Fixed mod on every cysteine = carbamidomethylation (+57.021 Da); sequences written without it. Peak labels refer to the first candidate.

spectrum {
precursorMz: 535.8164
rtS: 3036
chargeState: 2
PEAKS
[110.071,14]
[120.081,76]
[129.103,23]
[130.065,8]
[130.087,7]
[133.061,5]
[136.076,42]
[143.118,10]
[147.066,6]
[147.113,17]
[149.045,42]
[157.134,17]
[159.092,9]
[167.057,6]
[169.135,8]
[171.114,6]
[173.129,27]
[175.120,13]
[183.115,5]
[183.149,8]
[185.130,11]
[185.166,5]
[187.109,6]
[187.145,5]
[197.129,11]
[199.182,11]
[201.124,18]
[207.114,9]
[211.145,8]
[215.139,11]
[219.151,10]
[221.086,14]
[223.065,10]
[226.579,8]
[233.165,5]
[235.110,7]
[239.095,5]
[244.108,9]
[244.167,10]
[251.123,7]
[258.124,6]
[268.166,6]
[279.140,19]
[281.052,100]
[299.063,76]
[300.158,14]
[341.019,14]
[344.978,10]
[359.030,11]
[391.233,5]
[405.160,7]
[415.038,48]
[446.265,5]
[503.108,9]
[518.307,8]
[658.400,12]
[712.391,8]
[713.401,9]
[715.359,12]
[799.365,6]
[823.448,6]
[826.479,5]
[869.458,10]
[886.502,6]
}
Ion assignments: [(147.11, "y1"), (244.17, "y2"), (391.23, "y3"), (658.40, "y6"), (886.50, "y8"), (185.13, "b2"), (300.16, "b3"), (129.10, "y1-H2O"), (130.09, "y1-NH3"), (157.13, "a2"), (120.08, "imm. F")]
ID: IADLPVAFPK (0.99)
Molecular formula: C52H83N11O13
Precursor mass error: +1.0 ppm
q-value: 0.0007
Residues the ladder does not order: I1-A2, P5-A7

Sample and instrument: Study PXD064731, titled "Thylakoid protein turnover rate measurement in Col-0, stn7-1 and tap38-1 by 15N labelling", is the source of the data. Sample species: Arabidopsis thaliana. Conditions of this sample: strain: Col-0; genotype: wild type; treatment: 15N metabolic labelling. Peptides were produced with trypsin as the protease. Mass spectrometer: Orbitrap Exploris 240. Fragmentation method: HCD.